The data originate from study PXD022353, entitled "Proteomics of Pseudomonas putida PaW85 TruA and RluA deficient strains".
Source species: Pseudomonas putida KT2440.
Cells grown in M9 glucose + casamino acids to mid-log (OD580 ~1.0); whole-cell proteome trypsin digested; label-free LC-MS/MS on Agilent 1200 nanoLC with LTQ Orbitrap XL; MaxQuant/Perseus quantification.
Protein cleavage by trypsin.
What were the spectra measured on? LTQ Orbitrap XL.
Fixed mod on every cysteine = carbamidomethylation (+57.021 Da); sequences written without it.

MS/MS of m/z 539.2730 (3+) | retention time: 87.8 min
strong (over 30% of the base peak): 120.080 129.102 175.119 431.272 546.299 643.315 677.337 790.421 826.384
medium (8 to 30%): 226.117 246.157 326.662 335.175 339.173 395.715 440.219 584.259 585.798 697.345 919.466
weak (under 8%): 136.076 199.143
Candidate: FGHNQLELMDQKR
How sure: confident
Error: +2.2 ppm | Share of listed intensity explained: 67% | Bonds covered: 7 of 12 | From protein: Gamma-glutamylputrescine oxidase (puuB, Q88K44) | Residues whose order the peaks leave open: F1-Q5, Q11-K12
Identified fragments:
175.119 → y1 +R
431.272 → y3 +QK
546.299 → y4 +D
677.337 → y5 +M
339.173 → y5++
790.421 → y6 +L
395.715 → y6++
919.466 → y7 +E
584.259 → b5
697.345 → b6 +L
826.384 → b7 +E
120.080 → imm. F